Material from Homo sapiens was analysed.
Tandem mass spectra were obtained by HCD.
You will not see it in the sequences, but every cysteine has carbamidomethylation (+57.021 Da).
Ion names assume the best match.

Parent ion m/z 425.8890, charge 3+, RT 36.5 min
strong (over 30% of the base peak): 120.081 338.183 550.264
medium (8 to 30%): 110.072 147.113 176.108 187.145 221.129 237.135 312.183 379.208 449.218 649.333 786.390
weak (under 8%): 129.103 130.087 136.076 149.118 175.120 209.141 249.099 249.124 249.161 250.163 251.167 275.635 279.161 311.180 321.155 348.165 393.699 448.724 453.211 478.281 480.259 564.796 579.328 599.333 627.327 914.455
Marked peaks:
110.072,imm(H)
120.081,imm(F)
136.076,imm(Y)
175.120,y1
209.141,HV-CO internal
221.129,a2
237.135,HV internal
249.124,b2
275.635,y4^2+
321.155,y2-NH3
338.183,y2
379.208,LQH internal
393.699,y6^2+
448.724,y7-H2O^2+
449.218,y7-NH3^2+
453.211,y3
478.281,LQHV internal
480.259,TLQH internal
550.264,y4
564.796,y9^2+
599.333,a5
627.327,b5
649.333,y5
786.390,y6
914.455,y7
Best hit: FTLQHVPDYR
Confidence in the match: 99%
Mods: none
Elemental formula: C59H86N16O16
Monoisotopic mass: 1274.6408 Da
Precursor mass error: +3.4 ppm
Explained intensity: 78%
Cleavages seen: 9 of 9
Order taken from the database: none